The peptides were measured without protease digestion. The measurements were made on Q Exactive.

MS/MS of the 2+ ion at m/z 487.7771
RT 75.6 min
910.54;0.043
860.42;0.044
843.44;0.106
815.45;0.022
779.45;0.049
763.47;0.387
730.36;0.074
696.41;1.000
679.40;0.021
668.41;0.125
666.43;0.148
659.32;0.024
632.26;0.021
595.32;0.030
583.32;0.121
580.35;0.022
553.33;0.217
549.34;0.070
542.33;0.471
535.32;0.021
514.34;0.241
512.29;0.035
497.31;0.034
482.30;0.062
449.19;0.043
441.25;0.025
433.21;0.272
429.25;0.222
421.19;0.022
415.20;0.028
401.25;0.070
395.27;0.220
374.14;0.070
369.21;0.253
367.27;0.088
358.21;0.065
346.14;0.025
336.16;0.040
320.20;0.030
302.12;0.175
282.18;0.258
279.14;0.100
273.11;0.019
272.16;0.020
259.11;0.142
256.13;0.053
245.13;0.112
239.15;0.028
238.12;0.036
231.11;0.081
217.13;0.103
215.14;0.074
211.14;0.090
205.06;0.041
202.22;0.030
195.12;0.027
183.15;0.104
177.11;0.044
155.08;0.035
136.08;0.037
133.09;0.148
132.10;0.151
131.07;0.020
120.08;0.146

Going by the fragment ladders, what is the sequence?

The precursor is at m/z 487.7771, its charge is 2+, and its neutral mass is 973.540 Da.

Stepping through the y ions from the C-terminus, beginning from water plus a proton (19.018):
y1 132.10: +113.08 = L/I
y2 279.14: +147.04 = M(+15.99)
y3 336.16: +57.02 = G
y4 433.21: +97.05 = P
Subtracting the last y ion from MH+: 541.34 = a gap that this step does not resolve

Beginning at a proton (1.007), read the b ions from the N-terminus:
b2 245.13: +244.12 = tentatively F + P, or L/I + M, order unknown
b3 358.21: +113.08 = L/I
b4 429.25: +71.04 = A
b5 542.33: +113.08 = L/I
b7 696.41: +154.08 = tentatively G + P, order unknown
b8 843.44: +147.03 = M(+15.99)
From the last b ion to the whole peptide (MH+ - H2O): 113.10 = L/I

What the steps support is <gap 244.12>LALPGM[Oxidation]L; they leave the rest open. L stands for leucine or isoleucine, which have the same mass.

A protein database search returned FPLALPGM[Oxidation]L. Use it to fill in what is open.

FP accounts for the 244.12 gap (calc. 244.121).
Whole peptide: calculated 973.531 Da, measured 973.540.

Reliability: confident, 99%
Identified fragments: 132.10 = y1; 155.08 = internal-PG; 183.15 = internal-PL-CO; 205.06 = internal-GM[Oxidation]; 211.14 = internal-PL; 215.14 = y2-CH4SO; 217.13 = a2; 245.13 = b2; 272.16 = y3-CH4SO; 279.14 = y2; 282.18 = internal-PLA; 302.12 = internal-PGM[Oxidation]; 336.16 = y3; 358.21 = b3; 369.21 = y4-CH4SO; 395.27 = internal-PLAL; 401.25 = a4; 415.20 = y4-H2O; 429.25 = b4; 433.21 = y4; 482.30 = y5-CH4SO; 514.34 = a5; 542.33 = b5; 549.34 = internal-PLALPG; 553.33 = y6-CH4SO; 668.41 = a7; 696.41 = b7; 763.47 = y8-CH4SO; 779.45 = b8-CH4SO; 815.45 = a8; 843.44 = b8